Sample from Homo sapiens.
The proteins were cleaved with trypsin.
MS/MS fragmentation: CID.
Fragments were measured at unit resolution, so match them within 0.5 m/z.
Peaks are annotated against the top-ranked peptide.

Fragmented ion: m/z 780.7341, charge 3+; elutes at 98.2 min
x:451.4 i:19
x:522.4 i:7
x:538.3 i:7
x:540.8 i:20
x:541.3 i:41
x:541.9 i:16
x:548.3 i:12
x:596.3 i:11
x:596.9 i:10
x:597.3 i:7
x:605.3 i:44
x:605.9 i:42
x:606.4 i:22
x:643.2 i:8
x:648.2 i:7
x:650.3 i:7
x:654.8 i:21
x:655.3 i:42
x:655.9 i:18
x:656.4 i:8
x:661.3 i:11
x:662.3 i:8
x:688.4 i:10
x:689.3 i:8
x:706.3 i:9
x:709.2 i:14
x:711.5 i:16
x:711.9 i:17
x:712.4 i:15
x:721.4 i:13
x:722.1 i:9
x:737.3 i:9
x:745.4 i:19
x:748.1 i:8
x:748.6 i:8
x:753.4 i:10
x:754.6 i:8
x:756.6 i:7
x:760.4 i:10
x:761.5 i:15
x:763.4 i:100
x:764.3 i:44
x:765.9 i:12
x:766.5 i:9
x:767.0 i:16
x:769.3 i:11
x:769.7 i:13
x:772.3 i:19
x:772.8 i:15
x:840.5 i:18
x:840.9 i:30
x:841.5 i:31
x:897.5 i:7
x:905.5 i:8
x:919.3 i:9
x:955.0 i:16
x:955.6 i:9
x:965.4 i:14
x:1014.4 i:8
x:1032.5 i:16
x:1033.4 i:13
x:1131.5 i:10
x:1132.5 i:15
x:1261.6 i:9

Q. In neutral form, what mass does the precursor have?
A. Mass (neutral) 2339.180 Da, computed as (m/z − 1.00728) × 3.

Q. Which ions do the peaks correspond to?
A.
y3 or y9^2: 605.3
y10^2: 655.3
y13^2: 840.9
y1: 451.4
b7-H2O: 772.3
y11^2: 711.9
b9: 1032.5
y15^2: 955.0
b9 isotope: 1033.4
y2 or b5: 548.3
b6: 661.3
b10: 1131.5
b8: 919.3
b6-H2O: 643.2
b9-H2O: 1014.4

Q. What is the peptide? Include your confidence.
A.
  DTSEDIEELVEPVAAHGPK[TMTpro]	99%

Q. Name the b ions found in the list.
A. b6, b8, b9 and b10.

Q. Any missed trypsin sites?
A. Missed sites: 0.